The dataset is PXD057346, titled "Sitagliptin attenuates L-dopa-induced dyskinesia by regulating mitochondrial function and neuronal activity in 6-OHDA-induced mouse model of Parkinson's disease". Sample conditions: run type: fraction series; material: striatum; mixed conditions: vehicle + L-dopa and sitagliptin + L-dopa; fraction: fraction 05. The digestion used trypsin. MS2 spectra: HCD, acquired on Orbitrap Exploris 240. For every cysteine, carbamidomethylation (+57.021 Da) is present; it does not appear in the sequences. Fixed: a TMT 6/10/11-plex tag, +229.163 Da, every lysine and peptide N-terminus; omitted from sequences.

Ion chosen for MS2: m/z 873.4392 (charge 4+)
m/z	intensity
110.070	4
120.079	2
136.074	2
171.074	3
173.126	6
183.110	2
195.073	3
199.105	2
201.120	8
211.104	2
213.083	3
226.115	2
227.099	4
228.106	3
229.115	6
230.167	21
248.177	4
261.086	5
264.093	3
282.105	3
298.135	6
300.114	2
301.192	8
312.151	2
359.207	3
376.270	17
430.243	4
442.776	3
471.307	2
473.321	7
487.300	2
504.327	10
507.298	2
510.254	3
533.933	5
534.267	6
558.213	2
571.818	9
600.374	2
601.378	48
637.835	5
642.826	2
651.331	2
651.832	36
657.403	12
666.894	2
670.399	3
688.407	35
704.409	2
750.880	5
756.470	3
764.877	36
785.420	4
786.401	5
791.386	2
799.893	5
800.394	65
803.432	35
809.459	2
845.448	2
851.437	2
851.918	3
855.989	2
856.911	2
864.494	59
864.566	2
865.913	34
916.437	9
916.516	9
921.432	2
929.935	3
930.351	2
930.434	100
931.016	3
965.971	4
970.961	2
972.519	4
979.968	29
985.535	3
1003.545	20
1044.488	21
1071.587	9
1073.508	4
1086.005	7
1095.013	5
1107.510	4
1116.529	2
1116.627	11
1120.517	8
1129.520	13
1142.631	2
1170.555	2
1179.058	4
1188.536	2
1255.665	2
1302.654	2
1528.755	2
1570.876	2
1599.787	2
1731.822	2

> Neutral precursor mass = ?
3489.728 Da = 4 × (m/z − 1.00728).

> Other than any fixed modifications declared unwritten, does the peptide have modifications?
Modifications to report: none.

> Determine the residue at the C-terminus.
It is lysine (K).

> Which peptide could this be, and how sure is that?
EAPKEECPEAMEVETSVISIDSPQK 0.99

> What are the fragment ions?
int IS-CO 173.126, int IS-H2O 183.110, int PE-CO 199.105, int IS 201.120, int EV-H2O 211.104, int PQ 226.115, int PE 227.099, int EV 229.115, tag ion 230.167, int ME 261.086, int DSP-H2O 282.105, int PEA 298.135, int DSP 300.114, y3^2 301.192, b1 359.207, y1 376.270, b2 430.243, b4^2 442.776, y2-NH3 487.300, y2 504.327, b5^2 507.298, int PEAME 558.213, b6^2 571.818, y3 601.378, b7-H2O^2 642.826, b7^2 651.832, y4-H2O 670.399, y4 688.407, b9^2 764.877, y5-H2O 785.420, y5-NH3 786.401, b10-H2O^2 791.386, b10^2 800.394, y5 803.432, b11-H2O^2 856.911, b11^2 865.913, y6 916.516, b12-H2O^2 921.432, b12^2 930.434, b13-H2O^2 970.961, b13^2 979.968, y7-H2O 985.535, y7 1003.545, b14^2 1044.488, b15-H2O^2 1086.005, b15^2 1095.013, y8 1116.627, b16-H2O^2 1129.520, b6 1142.631, b17-H2O^2 1179.058, b7 1302.654, b9 1528.755, b10 1599.787

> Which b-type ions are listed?
b1, b2, b4, b5, b6, b7, b9, b10, b11, b12, b13, b14 and b15.

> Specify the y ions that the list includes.
y1, y2, y3, y4, y5, y6, y7 and y8.

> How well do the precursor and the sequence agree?
Calculation gives m/z 873.4530, hence an error of -15.8 ppm.